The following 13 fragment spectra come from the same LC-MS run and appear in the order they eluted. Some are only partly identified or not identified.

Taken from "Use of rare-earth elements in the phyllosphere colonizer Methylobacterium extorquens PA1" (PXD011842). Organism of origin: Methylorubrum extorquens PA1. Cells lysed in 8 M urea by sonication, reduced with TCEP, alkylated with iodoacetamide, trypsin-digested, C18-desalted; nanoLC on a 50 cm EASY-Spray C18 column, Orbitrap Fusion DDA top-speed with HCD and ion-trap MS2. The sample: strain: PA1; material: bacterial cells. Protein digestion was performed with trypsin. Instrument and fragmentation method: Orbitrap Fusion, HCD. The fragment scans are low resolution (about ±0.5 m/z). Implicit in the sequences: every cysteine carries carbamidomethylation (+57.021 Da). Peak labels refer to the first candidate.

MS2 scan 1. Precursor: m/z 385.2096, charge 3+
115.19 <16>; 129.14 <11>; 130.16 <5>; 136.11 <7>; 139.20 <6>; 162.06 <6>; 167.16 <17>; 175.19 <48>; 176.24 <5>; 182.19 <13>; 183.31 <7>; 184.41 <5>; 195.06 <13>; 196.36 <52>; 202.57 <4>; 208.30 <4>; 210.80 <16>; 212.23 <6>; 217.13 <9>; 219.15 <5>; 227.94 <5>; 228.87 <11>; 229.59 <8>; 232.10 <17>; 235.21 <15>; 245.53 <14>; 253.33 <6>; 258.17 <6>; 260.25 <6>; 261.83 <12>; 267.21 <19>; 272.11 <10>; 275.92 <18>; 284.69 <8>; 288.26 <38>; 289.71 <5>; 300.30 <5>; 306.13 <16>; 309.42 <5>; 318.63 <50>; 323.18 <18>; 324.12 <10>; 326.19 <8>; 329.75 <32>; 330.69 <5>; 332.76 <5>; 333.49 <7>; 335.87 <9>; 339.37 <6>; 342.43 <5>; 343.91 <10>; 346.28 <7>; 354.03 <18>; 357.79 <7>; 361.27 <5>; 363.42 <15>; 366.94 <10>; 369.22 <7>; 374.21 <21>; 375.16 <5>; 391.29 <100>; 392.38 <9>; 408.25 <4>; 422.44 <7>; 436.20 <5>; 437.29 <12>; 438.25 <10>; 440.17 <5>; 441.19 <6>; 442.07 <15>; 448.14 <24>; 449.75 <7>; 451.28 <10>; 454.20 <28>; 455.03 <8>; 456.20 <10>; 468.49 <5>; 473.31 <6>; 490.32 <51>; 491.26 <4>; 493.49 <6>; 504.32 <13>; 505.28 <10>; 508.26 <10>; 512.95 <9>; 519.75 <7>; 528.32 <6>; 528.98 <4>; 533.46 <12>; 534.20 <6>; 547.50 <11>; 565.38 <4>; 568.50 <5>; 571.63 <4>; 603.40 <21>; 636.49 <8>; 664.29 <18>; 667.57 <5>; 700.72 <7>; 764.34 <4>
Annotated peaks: no ion series assigned
Candidates: no peptide assigned

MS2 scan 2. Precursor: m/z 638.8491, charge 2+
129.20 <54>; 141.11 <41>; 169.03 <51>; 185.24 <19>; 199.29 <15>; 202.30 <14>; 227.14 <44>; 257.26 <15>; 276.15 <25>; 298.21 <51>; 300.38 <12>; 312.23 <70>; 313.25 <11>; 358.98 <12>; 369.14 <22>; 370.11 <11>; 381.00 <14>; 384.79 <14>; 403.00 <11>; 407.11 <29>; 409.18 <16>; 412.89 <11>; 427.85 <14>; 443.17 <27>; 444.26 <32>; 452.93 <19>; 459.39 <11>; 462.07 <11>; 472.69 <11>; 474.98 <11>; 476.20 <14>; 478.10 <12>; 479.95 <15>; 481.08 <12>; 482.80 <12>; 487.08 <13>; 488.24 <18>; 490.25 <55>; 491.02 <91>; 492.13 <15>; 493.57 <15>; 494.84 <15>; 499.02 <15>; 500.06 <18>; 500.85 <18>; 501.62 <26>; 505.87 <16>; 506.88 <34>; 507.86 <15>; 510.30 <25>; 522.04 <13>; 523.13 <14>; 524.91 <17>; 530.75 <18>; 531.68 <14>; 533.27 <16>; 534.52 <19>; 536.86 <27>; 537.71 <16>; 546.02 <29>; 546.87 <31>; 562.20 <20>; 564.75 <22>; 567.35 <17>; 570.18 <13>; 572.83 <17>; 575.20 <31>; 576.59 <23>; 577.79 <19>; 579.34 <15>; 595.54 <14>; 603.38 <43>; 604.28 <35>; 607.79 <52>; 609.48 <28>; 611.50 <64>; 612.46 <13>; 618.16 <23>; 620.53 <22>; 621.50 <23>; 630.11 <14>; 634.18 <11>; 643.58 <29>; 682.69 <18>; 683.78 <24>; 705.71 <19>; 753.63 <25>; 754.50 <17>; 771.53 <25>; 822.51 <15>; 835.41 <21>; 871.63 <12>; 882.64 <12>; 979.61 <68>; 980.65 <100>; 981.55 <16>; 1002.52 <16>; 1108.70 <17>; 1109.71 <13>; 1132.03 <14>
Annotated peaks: 129.20 = y1-H2O | 141.11 = a2 | 169.03 = b2 | 257.26 = y2-H2O | 298.21 = b3 | 443.17 = y4 | 490.25 = y10^2 | 603.38 = y12^2 | 611.50 = y6 | 612.46 = y6 13C | 630.11 = prec-H2O^2 | 753.63 = y8 | 882.64 = y9 | 979.61 = y10 | 1002.52 = b11 | 1108.70 = y11 | 1109.71 = y11 13C
Candidates: {"APEPEAAPAPAKK": 0.98}

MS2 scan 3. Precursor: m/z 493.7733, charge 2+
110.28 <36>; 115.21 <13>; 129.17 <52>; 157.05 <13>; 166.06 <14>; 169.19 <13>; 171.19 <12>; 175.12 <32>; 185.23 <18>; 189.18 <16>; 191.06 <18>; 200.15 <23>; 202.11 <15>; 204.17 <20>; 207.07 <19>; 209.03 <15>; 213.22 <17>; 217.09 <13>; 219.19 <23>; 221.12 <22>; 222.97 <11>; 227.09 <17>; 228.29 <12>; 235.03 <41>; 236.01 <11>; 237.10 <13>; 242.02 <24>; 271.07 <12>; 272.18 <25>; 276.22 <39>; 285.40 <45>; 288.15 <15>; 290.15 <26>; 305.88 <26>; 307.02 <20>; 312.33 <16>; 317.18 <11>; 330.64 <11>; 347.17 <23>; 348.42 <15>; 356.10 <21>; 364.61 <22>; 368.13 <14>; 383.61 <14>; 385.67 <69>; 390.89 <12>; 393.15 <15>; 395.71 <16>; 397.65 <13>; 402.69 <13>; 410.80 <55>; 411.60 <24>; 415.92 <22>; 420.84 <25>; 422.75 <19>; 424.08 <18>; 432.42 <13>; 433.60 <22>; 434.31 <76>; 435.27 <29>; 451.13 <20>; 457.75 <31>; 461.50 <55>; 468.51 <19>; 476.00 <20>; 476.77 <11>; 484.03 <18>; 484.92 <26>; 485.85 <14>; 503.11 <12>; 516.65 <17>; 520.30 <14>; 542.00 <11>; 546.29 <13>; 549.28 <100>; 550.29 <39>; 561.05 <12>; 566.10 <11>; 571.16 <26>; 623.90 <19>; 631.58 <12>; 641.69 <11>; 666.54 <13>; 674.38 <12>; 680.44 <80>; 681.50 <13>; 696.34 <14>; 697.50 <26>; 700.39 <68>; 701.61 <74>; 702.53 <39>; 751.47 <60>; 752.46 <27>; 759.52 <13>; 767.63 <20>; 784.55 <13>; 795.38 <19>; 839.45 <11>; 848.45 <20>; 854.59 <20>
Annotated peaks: no ion series assigned
Candidates: no peptide assigned

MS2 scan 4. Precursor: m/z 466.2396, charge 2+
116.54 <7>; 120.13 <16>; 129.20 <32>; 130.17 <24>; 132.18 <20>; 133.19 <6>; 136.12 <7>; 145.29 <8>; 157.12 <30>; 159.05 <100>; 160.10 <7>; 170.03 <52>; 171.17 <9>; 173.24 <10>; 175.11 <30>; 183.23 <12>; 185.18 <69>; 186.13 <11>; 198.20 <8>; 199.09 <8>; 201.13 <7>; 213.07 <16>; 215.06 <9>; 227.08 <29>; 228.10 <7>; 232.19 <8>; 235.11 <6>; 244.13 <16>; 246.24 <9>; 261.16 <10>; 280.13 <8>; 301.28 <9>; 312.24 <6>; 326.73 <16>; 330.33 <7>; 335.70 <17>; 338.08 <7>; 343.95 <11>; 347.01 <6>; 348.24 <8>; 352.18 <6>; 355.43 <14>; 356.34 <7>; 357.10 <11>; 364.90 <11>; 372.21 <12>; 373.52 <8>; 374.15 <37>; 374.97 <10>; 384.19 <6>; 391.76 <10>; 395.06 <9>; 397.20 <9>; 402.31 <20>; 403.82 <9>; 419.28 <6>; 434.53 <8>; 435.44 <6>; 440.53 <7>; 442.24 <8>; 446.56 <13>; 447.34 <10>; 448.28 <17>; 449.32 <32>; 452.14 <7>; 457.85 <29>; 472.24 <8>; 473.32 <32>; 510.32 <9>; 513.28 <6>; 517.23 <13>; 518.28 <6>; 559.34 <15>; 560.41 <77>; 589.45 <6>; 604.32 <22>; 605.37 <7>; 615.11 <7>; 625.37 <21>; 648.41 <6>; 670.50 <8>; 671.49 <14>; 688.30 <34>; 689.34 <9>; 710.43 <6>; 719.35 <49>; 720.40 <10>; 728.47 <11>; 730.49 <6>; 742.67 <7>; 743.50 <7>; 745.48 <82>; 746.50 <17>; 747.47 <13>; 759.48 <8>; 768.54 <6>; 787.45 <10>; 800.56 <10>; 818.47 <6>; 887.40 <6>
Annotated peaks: 157.12 = y1-H2O | 175.11 = y1 | 244.13 = b2 | 246.24 = y2 | 372.21 = b3 | 374.15 = y3 | 374.97 = y3 13C | 442.24 = b4-NH3 | 473.32 = y4 | 560.41 = y5 | 670.50 = y6-H2O | 688.30 = y6 | 689.34 = y6 13C | 745.48 = y7 | 746.50 = y7 13C
Candidates: {"WGQSVQAR": 0.98}

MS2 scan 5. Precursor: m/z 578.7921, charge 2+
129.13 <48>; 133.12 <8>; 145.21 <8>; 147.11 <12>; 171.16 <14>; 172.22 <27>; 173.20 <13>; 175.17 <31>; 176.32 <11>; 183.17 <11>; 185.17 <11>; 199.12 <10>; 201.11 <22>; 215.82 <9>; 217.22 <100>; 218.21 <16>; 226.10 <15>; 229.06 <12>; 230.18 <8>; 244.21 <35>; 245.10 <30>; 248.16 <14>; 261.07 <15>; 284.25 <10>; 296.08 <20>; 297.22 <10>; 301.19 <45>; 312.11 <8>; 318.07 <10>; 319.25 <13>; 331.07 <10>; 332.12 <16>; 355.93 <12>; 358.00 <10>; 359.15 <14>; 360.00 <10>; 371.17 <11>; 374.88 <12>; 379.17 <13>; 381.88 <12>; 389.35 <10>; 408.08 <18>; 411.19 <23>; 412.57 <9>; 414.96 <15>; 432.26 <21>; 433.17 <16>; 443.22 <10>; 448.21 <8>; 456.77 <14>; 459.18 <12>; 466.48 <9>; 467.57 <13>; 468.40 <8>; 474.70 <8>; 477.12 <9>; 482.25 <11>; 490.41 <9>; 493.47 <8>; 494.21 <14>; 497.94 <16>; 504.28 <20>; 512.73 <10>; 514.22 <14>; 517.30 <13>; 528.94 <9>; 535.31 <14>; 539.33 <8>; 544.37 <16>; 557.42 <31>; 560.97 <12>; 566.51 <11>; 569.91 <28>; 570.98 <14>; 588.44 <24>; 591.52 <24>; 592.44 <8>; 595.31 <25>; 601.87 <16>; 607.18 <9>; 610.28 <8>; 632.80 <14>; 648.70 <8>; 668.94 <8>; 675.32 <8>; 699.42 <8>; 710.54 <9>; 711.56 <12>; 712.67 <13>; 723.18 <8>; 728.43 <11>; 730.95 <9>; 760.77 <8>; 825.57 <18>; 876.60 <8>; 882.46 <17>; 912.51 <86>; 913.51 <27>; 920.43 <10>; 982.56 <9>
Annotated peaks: 175.17 = y1 | 217.22 = a2 | 312.11 = y2 | 332.12 = b3 | 411.19 = y3 | 482.25 = y4 | 569.91 = prec-H2O^2 | 595.31 = y5 | 675.32 = b6 | 912.51 = y8 | 913.51 = y8 13C
Candidates: {"MISDDIAVHR": 0.95}

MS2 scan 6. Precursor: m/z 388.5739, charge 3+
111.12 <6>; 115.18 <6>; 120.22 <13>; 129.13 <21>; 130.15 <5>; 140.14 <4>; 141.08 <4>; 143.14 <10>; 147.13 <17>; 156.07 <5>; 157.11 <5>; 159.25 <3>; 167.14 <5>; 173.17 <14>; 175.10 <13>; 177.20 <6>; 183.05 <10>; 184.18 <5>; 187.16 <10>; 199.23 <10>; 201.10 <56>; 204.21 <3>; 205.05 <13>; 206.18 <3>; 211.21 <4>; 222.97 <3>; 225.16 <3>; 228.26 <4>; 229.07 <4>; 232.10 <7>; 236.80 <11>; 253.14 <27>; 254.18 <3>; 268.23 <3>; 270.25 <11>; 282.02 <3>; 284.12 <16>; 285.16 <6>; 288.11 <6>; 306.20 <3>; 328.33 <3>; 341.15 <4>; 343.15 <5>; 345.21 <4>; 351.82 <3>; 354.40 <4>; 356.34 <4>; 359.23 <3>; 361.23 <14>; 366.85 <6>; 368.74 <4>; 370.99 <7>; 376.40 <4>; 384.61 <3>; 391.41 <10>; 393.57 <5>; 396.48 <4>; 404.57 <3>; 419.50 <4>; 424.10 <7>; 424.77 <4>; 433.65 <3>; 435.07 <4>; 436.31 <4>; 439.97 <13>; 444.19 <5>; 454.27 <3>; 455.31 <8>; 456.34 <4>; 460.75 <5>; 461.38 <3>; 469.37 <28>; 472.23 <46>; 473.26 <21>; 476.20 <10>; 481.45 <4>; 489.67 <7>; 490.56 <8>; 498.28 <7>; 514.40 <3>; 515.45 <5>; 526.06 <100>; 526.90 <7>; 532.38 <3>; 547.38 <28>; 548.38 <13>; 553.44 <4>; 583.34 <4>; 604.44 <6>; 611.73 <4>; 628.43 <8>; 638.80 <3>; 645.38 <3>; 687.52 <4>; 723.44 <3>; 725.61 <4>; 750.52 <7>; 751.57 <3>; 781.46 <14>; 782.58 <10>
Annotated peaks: 187.16 = y2 | 199.23 = a2 | 284.12 = y3 | 391.41 = y7^2 | 469.37 = y8^2 | 526.06 = y9^2 | 781.46 = y7
Candidates: {"ILRPMLRPPA": 0.90}

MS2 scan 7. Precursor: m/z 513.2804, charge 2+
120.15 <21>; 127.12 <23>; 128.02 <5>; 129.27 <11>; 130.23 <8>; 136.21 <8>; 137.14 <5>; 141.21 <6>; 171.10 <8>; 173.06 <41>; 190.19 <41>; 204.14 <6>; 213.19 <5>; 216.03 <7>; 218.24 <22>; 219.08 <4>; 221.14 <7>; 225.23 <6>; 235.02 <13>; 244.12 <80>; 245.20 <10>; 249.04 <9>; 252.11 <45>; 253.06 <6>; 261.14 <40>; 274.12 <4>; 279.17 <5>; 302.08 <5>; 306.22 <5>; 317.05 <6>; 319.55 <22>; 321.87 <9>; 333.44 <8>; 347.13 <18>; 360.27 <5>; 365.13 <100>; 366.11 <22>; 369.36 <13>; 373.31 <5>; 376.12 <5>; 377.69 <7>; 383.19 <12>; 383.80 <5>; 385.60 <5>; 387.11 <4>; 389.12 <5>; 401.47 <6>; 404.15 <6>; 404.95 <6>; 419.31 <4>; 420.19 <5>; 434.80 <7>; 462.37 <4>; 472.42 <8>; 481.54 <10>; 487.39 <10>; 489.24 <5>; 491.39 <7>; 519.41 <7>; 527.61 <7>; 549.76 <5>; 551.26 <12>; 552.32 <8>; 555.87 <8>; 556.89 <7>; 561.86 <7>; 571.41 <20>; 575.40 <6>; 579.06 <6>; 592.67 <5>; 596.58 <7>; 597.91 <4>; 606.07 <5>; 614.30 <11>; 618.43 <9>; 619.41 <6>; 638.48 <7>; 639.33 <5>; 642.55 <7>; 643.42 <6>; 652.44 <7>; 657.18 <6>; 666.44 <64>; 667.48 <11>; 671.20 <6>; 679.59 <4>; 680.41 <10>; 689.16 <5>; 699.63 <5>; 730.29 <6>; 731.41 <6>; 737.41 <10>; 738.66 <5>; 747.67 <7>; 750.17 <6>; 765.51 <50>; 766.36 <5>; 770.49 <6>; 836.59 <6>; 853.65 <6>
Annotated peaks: 129.27 = y1-H2O | 218.24 = y2 | 261.14 = b2 | 360.27 = b3 | 383.19 = y7^2 | 491.39 = b4 | 666.44 = y6 | 667.48 = y6 13C | 765.51 = y7 | 766.36 = y7 13C
Candidates: {"M[Oxidation]IVMAFVAK": 0.35}

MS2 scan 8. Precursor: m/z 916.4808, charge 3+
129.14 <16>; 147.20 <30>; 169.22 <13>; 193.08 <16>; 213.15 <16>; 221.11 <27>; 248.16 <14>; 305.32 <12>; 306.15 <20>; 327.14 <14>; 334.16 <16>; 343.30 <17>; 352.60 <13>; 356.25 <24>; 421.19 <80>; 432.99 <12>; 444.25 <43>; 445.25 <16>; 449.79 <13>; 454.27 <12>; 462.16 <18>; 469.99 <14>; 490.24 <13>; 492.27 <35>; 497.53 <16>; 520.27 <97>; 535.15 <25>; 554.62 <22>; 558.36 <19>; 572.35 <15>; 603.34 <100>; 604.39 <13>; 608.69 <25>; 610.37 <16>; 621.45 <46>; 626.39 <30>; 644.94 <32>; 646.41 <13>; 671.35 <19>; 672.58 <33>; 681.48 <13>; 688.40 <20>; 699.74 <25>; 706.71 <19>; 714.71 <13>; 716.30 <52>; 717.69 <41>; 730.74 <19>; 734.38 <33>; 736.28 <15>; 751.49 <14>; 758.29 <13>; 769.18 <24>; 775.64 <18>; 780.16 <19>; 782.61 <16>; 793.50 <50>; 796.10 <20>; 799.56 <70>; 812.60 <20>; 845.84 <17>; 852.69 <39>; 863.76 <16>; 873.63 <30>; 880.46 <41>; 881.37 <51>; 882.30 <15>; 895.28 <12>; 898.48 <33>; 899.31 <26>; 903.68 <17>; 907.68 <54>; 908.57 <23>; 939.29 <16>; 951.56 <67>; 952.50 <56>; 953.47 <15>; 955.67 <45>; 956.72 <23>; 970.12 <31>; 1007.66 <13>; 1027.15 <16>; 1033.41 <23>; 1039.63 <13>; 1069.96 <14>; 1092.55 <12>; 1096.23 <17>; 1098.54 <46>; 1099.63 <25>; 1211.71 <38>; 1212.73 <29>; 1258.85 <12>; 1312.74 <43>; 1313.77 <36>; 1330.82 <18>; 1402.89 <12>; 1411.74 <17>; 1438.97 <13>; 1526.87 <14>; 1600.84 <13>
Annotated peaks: no ion series assigned
Candidates: unknown

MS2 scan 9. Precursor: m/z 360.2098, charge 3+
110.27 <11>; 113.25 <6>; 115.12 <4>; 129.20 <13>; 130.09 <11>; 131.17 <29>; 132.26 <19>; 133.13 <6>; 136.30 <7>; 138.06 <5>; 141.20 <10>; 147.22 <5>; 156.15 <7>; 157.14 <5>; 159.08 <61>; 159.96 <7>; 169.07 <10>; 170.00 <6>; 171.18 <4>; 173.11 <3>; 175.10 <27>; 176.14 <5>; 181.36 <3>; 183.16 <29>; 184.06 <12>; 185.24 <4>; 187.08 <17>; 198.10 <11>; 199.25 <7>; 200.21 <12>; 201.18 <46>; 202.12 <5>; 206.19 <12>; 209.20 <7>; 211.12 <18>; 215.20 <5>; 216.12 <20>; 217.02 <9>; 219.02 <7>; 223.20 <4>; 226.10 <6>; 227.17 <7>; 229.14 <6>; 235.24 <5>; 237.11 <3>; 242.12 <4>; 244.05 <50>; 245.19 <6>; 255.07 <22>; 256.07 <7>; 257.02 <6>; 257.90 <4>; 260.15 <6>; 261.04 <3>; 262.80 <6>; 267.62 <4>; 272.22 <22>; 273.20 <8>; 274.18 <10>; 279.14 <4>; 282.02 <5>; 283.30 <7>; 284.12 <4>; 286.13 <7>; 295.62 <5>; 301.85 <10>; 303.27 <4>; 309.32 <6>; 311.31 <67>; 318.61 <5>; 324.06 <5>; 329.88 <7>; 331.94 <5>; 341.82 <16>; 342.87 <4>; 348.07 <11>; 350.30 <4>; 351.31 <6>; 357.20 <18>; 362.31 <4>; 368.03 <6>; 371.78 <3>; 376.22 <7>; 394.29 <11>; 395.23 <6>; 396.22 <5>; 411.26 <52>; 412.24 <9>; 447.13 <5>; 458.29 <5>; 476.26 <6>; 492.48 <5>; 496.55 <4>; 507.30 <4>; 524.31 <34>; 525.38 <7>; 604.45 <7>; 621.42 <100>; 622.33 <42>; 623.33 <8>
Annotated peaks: 131.17 = a2 | 175.10 = y1 | 206.19 = y3^2 | 274.18 = y2 | 311.31 = y5^2 | 394.29 = b7-H2O^2 or y3-NH3 | 411.26 = y3 | 412.24 = y3 13C | 458.29 = b4 | 524.31 = y4 | 525.38 = y4 13C | 621.42 = y5 | 622.33 = y5 13C
Candidates: {"TGWLPLHVR": 0.90}

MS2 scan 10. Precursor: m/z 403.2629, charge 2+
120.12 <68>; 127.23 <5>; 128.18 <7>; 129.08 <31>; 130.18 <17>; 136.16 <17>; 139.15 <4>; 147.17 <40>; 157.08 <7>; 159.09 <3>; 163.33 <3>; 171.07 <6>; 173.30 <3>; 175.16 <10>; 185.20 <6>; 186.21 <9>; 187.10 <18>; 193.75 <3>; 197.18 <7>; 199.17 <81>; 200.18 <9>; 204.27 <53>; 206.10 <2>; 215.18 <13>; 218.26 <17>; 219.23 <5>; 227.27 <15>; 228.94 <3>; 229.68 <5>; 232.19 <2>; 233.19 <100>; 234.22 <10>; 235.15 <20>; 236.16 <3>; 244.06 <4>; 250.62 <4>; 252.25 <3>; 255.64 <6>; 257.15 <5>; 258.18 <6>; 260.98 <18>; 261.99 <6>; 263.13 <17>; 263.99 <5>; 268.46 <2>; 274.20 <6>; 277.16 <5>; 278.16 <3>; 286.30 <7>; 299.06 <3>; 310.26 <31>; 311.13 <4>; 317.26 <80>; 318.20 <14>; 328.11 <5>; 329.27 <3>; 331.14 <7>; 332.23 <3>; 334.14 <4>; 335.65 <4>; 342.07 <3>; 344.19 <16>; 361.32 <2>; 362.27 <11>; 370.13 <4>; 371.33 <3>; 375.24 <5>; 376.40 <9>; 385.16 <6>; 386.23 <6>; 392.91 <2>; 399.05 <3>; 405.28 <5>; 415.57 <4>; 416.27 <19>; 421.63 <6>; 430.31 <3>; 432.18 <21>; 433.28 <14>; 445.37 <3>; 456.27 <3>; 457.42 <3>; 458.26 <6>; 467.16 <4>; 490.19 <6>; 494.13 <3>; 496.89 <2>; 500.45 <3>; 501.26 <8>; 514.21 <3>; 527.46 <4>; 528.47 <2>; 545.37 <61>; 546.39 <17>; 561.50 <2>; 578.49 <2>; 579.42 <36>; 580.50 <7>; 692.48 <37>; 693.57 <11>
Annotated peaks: no ion series assigned
Candidates: not identified

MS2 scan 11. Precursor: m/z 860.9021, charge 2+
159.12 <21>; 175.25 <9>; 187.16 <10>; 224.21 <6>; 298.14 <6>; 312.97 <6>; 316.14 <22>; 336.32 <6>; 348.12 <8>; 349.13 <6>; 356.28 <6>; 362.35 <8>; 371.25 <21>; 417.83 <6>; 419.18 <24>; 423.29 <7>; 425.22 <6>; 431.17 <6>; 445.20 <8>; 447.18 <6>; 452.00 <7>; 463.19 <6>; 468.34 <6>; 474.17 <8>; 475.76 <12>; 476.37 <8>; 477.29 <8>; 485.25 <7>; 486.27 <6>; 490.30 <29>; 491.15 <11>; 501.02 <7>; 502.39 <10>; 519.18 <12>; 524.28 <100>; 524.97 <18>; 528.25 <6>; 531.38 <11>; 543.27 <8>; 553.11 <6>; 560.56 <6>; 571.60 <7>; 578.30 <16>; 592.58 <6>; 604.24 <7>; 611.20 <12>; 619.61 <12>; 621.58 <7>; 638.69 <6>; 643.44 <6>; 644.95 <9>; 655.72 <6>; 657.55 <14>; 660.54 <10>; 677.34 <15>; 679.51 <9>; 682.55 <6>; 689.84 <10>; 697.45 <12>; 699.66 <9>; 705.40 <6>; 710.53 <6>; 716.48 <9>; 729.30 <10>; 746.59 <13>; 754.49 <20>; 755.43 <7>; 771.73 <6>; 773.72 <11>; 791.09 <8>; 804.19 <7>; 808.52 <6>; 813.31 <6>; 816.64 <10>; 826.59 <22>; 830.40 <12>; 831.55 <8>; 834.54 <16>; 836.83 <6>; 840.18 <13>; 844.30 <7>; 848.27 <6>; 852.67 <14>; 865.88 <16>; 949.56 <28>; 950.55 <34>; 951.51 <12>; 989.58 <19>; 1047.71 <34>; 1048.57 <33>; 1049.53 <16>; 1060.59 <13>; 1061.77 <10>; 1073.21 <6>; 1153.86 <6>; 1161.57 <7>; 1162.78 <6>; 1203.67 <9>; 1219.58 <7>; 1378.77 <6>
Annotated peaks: no ion series assigned
Candidates: no reliable match

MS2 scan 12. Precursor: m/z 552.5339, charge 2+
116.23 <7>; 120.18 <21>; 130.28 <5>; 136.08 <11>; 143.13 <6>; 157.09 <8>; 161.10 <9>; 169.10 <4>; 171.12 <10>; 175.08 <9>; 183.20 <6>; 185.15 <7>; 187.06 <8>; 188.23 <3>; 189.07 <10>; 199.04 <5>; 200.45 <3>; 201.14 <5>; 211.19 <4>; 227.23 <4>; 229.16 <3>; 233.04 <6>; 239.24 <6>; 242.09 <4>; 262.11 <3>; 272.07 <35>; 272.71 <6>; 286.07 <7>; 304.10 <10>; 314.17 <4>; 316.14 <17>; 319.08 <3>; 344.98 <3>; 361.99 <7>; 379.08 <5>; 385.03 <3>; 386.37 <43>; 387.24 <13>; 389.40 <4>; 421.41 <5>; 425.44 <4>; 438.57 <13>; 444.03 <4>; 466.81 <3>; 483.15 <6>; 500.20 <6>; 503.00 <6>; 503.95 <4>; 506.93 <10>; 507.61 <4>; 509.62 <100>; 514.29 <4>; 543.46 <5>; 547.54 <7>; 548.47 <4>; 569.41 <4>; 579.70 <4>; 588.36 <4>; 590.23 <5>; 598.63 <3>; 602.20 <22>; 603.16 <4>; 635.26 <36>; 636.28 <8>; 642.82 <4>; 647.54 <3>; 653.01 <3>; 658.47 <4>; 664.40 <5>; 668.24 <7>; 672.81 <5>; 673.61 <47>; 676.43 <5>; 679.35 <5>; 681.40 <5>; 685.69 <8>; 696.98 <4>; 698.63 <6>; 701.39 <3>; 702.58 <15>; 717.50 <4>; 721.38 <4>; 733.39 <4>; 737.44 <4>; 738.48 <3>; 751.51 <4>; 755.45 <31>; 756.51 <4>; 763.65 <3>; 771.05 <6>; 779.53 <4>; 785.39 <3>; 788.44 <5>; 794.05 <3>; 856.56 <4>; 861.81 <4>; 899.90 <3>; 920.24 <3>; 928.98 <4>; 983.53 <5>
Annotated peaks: no ion series assigned
Candidates: no reliable match

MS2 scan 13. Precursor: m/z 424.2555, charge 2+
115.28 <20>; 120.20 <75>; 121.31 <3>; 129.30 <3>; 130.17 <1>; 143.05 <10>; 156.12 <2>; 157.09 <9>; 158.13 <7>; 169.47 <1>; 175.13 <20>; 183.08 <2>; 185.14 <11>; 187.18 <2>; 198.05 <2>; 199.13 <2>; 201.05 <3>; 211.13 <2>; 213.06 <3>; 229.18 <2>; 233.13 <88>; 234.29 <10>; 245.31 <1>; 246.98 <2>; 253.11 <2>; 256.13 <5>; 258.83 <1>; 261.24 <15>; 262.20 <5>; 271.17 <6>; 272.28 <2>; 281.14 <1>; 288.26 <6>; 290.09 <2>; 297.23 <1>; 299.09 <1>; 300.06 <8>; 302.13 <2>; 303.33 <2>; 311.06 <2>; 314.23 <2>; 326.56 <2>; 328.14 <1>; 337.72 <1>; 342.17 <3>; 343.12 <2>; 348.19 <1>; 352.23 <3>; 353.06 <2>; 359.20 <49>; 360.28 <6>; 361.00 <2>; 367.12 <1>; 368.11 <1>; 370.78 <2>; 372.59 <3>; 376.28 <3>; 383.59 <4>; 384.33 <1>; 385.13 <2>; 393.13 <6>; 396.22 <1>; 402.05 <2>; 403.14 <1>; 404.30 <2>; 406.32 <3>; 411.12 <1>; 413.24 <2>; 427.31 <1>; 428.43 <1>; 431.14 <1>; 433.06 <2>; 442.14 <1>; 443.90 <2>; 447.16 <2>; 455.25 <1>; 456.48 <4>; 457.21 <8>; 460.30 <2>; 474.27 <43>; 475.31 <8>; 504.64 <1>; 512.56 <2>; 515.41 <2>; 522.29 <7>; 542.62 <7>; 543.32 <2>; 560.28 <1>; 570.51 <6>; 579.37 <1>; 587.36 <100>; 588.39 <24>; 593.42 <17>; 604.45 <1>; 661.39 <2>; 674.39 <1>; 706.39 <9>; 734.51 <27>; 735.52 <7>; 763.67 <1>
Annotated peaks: 120.20 = F immonium | 157.09 = y1-H2O | 175.13 = y1 | 233.13 = a2 | 261.24 = b2 | 457.21 = y4-NH3 | 474.27 = y4 | 587.36 = y5 | 588.39 = y5 13C | 734.51 = y6 | 735.52 = y6 13C
Candidates: {"IFLEIGR": 0.20, "IFLEGIR": 0.05}
Two adjacent residues could be the other way round.